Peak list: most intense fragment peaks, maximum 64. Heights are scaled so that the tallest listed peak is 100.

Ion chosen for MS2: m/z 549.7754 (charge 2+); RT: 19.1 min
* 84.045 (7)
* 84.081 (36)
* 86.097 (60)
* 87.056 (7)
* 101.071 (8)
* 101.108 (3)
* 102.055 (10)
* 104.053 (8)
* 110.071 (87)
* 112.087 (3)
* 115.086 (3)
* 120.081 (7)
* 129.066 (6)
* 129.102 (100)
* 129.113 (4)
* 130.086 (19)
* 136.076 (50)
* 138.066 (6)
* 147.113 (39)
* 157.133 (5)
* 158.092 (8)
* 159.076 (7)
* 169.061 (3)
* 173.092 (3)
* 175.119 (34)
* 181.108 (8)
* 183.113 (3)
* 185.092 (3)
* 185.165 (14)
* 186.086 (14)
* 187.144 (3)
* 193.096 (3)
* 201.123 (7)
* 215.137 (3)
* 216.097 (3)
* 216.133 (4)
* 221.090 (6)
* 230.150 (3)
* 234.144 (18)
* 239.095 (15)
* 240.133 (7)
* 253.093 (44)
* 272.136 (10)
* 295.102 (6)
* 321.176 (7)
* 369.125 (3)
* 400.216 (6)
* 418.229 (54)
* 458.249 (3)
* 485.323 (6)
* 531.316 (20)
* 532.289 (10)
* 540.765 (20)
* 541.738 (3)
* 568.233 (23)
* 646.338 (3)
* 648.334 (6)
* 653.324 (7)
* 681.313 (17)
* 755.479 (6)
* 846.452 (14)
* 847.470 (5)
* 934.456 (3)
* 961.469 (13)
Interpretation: HDTVDIP[Oxidation]ASK (55%); alternatively other (45%)
Observed mass: 1097.536 Da
Fragment assignments:
129.102	y(1)-H2O
110.071	H immonium
86.097	L/I immonium
418.229	y(4)
253.093	b(2)
147.113	y(1)
84.081	K-NH3 immonium
568.233	b(5)
540.765	parent-H2O²⁺
531.316	y(5)
130.086	y(1)-NH3
234.144	y(2)
681.313	b(6)
846.452	y(8)
961.469	y(9)
653.324	a(6)
201.123	internal TV
159.076	internal AS
400.216	y(4)-H2O
216.133	y(2)-H2O
185.092	internal P[Oxidation]A
646.338	y(6)
101.108	K immonium
183.113	internal TV-H2O

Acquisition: The protease here was trypsin.